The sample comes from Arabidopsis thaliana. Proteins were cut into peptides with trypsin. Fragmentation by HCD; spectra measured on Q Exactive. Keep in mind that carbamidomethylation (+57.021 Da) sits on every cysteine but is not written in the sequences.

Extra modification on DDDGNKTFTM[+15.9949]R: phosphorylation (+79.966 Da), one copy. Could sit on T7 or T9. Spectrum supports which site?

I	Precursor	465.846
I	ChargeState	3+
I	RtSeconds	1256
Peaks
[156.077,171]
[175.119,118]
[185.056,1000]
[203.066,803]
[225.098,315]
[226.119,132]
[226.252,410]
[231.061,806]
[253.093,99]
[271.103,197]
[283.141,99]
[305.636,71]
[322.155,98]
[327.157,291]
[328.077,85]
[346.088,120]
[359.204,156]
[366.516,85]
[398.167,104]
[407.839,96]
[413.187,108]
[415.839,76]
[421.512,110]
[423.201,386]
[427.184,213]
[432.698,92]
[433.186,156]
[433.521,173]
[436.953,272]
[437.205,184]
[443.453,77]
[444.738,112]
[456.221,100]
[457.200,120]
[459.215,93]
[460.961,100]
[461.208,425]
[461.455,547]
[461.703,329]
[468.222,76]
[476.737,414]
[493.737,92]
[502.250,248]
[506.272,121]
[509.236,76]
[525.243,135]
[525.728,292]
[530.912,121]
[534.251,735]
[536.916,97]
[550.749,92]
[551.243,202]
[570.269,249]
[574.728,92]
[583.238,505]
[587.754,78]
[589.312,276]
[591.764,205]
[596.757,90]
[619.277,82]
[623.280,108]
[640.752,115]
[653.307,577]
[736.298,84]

The modification sits at T7, so the peptide is DDDGNKT[+79.9663]FTM[+15.9949]R. A fit to y3 at 423.201 and y4 at 570.269 is obtained with T7 and not with T9.

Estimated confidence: 99%
Fragment matches:
- 175.119: y1
- 203.066: a2
- 231.061: b2
- 322.155: y2
- 327.157: y5-H3PO4(2+)
- 328.077: b3-H2O
- 346.088: b3
- 359.204: y3-CH4SO
- 423.201: y3
- 433.186: precursor-H3PO4(3+)
- 433.521: precursor-H3PO4(3+) M+1
- 476.737: y8-H3PO4(2+)
- 506.272: y4-CH4SO
- 525.728: y8(2+)
- 534.251: y9-H3PO4(2+)
- 551.243: y9-CH4SO(2+)
- 570.269: y4
- 574.728: y9-NH3(2+)
- 583.238: y9(2+)
- 591.764: y10-H3PO4(2+)
- 640.752: y10(2+)
- 653.307: y5-H3PO4